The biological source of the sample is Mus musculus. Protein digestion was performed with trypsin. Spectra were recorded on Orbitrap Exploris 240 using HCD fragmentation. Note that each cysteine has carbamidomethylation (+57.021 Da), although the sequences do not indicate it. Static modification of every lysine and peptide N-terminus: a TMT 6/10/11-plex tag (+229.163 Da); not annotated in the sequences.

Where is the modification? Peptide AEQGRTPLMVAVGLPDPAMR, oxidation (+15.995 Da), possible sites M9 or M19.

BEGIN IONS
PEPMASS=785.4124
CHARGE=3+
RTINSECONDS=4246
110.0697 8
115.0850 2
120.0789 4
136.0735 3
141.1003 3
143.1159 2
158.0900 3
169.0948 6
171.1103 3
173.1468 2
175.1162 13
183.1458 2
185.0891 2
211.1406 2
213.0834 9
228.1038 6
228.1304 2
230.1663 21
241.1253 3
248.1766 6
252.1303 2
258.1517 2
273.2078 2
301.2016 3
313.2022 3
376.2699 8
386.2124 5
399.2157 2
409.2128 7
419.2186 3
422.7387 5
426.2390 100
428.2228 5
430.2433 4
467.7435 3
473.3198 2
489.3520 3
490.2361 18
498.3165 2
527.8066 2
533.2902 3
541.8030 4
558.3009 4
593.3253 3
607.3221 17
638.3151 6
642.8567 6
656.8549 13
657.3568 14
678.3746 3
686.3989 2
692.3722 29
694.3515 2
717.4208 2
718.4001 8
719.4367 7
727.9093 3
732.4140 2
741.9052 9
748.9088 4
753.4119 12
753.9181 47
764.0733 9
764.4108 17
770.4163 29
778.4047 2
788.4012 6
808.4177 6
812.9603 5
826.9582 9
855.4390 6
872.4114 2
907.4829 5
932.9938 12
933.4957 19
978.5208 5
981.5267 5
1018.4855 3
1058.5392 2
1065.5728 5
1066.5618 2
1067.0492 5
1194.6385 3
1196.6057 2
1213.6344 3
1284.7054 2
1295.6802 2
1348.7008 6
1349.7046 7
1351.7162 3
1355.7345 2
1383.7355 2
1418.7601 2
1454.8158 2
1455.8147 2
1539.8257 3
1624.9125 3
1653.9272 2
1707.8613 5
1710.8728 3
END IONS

What is seen for y4 at 490.2361, b11++ at 692.3722 and b13++ at 770.4163 fits M19 and does not fit M9. M19 is the site: AEQGRTPLMVAVGLPDPAM(ox)R.

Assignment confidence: 99%
Explained peaks: 175.1162 = y1; 490.2361 = y4; 872.4114 = y8; 301.2016 = b1; 430.2433 = b2; 558.3009 = b3; 386.2124 = b5++; 541.8030 = b8++; 1213.6344 = b9; 607.3221 = b9++; 656.8549 = b10++; 1383.7355 = b11; 692.3722 = b11++; 741.9052 = b12++; 1539.8257 = b13; 770.4163 = b13++; 826.9582 = b14++; 932.9938 = b16++; 981.5267 = b17++; 158.0900 = y1-NH3; 258.1517 = y2-CH4SO; 426.2390 = y4-CH4SO; 638.3151 = y6-CH4SO; 808.4177 = y8-CH4SO; 907.4829 = y9-CH4SO; 978.5208 = y10-CH4SO; 1418.7601 = y14-CH4SO; 753.4119 = b5-H2O; 855.4390 = b6-NH3; 428.2228 = b6-NH3++; 1065.5728 = b8-NH3; 533.2902 = b8-NH3++; 1196.6057 = b9-NH3; 1295.6802 = b10-NH3; 273.2078 = a1; 764.0733 = precursor-CH4SO+++; 228.1304 = internal AVG; 230.1663 = intact tag; 657.3568 = b10++ M+1; 764.4108 = precursor-CH4SO+++ M+1; 933.4957 = b16++ M+1